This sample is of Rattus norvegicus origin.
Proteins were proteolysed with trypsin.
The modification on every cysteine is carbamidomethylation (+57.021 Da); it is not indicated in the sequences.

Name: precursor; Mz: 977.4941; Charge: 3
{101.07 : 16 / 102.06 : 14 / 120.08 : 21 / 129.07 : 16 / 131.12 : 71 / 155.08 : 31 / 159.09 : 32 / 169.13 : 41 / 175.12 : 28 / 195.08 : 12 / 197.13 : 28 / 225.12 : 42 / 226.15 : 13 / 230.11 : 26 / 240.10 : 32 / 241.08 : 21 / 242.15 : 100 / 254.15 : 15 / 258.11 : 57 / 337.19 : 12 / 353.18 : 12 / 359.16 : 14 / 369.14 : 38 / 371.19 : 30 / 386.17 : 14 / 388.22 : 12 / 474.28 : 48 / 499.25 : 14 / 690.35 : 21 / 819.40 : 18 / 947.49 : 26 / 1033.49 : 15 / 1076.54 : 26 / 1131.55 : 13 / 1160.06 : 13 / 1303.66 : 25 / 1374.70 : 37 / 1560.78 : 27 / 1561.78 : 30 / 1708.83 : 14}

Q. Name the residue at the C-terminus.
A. R (arginine).

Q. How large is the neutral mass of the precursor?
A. 2929.460 Da, calculated as (m/z − 1.00728) × 3.

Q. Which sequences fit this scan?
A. LQEQLGPVTQEFWANLEKETDWLR - 99%

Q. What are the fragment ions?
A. Imm-Q at 101.07 | Imm-E at 102.06 | Imm-F at 120.08 | internal-GP at 155.08 | Imm-W at 159.09 | internal-PV-CO at 169.13 | y1 at 175.12 | internal-PV at 197.13 | b2-NH3 at 225.12 | internal-TQ at 230.11 | internal-QE-H2O at 240.10 | b2 at 242.15 | internal-GPV at 254.15 | internal-QE at 258.11 | b3-H2O at 353.18 | internal-TQE at 359.16 | b3 at 371.19 | internal-QEQ at 386.17 | y3 at 474.28 | b4 at 499.25 | y5 at 690.35 | y6 at 819.40 | y7 at 947.49 | y16++ at 1033.49 | y8 at 1076.54 | y18++ at 1131.55 | y19++ at 1160.06 | y10 at 1303.66 | y11 at 1374.70 | y12 at 1560.78 | y12 M+1 at 1561.78

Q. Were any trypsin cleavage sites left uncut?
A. Uncut after K18; total 1.